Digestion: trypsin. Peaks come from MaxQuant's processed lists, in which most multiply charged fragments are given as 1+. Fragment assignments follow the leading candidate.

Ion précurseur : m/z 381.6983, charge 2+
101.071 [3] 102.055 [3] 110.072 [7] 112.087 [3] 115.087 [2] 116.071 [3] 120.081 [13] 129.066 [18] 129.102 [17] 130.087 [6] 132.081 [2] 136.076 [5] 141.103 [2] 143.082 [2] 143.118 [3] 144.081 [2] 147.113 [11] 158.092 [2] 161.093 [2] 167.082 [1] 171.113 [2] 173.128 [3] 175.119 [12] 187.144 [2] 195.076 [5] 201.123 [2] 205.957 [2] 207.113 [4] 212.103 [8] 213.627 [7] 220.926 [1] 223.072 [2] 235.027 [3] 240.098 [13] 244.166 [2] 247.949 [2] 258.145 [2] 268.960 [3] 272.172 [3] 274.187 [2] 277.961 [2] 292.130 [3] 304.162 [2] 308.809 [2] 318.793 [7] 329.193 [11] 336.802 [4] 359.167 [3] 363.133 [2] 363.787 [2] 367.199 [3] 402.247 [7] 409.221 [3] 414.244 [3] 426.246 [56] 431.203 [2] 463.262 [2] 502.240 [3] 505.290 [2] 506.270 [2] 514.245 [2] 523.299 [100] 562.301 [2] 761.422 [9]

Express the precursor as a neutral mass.
Mass (neutral) 761.382 Da, computed as (m/z − 1.00728) × 2.

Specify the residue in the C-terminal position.
Arginine [R].

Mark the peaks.
175.119: y1 +R
272.172: y2 +P
329.193: y3 +G
426.246: y4 +P
213.627: y4^2+
523.299: y5 +P
240.098: b2 +[Gln->pyro-Glu]-QQ
158.092: y1-NH3
409.221: y4-NH3
506.270: y5-NH3
223.072: b2-NH3
212.103: a2
101.071: immonium Q
112.087: immonium R-NH3

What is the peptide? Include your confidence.
[Gln->pyro-Glu]-QQPPGPR
Chance of being right: 99%
Could also be: none found

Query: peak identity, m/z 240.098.
The peak at m/z 240.098 is assigned to b2, which represents the first 2 residues (QQ), charge 1+.